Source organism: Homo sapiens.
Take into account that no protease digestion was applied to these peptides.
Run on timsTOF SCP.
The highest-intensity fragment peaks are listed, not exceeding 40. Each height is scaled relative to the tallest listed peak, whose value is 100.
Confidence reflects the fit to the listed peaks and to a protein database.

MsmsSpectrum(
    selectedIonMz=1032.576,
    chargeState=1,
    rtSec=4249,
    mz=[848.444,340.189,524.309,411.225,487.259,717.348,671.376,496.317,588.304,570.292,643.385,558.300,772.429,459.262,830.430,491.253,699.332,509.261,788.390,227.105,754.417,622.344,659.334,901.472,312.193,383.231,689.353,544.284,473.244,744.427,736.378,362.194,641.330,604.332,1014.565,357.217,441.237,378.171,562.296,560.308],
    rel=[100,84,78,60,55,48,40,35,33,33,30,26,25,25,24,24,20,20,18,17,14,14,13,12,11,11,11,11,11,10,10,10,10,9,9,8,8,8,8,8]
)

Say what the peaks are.
227.105 [PE internal]; 340.189 [LPE internal]; 362.194 [y3]; 378.171 [FTE internal]; 383.231 [a4]; 411.225 [b4]; 487.259 [PEIF internal]; 491.253 [y4-H2O]; 496.317 [a5]; 509.261 [y4]; 524.309 [b5]; 588.304 [PEIFT internal]; 604.332 [y5-H2O]; 622.344 [y5]; 643.385 [a6]; 671.376 [b6]; 717.348 [PEIFTE internal]; 744.427 [a7]; 754.417 [b7-H2O]; 772.429 [b7]; 830.430 [y7-H2O]; 848.444 [y7]; 901.472 [b8]; 1014.565 [precursor-H2O]

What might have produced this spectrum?
ALPEIFTEL
Assignment confidence: 0.99

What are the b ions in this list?
b4, b5, b6, b7 and b8.

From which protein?
Eukaryotic translation initiation factor 2 subunit 3B (EIF2S3B, Q2VIR3), residues 363 to 371 (not unique: other genes encoding it, 1).

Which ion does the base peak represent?
m/z 848.444 is identified as y7, representing the last 7 residues (PEIFTEL), charge 1+.